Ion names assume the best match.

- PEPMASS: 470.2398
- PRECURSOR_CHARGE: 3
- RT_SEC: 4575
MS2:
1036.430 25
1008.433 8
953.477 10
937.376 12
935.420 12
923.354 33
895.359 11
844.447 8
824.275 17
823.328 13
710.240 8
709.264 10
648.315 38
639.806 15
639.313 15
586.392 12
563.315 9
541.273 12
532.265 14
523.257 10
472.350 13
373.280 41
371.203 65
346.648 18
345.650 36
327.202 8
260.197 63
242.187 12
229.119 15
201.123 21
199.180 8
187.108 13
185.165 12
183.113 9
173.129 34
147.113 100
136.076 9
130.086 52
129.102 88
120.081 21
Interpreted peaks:
mz,ion
147.113,y1
260.197,y2
373.280,y3
472.350,y4
586.392,y5
953.477,y8
541.273,y9++
648.315,y11++
229.119,b2
823.328,b7
937.376,b8
1036.430,b9
129.102,y1-H2O
130.086,y1-NH3
242.187,y2-H2O
532.265,y9-H2O++
639.313,y11-H2O++
639.806,y11-NH3++
201.123,a2
327.202,internal-NVL
Peptide call: LDVQPDMNVLLK + an aluminium ion in place of three protons (+23.958 Da) (site open)
Posterior probability: 0.90
Alternatives: none close
Protein match: Serpin peptidase inhibitor, clade G (C1 inhibitor), member 1 (serping1, A0A8C4IUI1)
Protein positions: 503-514
Protein's organism: Dicentrarchus labrax

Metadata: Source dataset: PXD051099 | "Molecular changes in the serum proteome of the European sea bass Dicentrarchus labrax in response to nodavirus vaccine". This sample is of Dicentrarchus labrax origin. Protein digestion was performed with trypsin. Spectra were acquired on Orbitrap Exploris 480.